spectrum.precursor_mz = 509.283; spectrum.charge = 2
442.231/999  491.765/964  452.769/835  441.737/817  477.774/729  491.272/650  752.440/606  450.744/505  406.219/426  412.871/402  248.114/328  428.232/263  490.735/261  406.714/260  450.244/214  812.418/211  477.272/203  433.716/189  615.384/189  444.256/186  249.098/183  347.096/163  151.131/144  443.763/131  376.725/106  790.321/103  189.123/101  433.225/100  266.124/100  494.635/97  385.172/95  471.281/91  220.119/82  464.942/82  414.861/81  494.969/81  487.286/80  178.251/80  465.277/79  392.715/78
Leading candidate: QHHNKALAV [99%]
Modified residues: none; Formula: C44H72N16O12; Cleavages seen: 4 of 8; Measured neutral mass: 1016.551 Da
Fragment assignments: 189.12 -> y2, 248.11 -> b2-18, 249.10 -> b2-17, 266.12 -> b2, 376.73 -> y7^2+, 385.17 -> b3-18, 406.22 -> b7-18^2+, 406.71 -> b7-17^2+, 441.74 -> b8-18^2+, 442.23 -> b8-17^2+, 450.74 -> b8^2+, 615.38 -> y6, 752.44 -> y7, 812.42 -> b7-17

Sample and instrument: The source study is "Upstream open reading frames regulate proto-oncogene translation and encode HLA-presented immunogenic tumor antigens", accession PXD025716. Sample origin: Homo sapiens. HLA class I immunoaffinity purification with pan-HLA antibody W6/32 from CD34-enriched progenitor cells; peptides separated on 25 cm PepMap nano-LC column, 90 min gradient, Orbitrap Fusion Lumos, data-dependent top-speed CID, m/z 400–650. The sample: material: CD34-enriched hematopoietic progenitor cells from mobilized blood; clinical group: benign (no hematological malignancy); extract: HLA class I peptides (W6/32 immunoaffinity); method: nano-LC-MS/MS, Orbitrap Fusion Lumos, CID, positive. Take into account that no protease digestion was applied to these peptides. Spectra were acquired by CID fragmentation.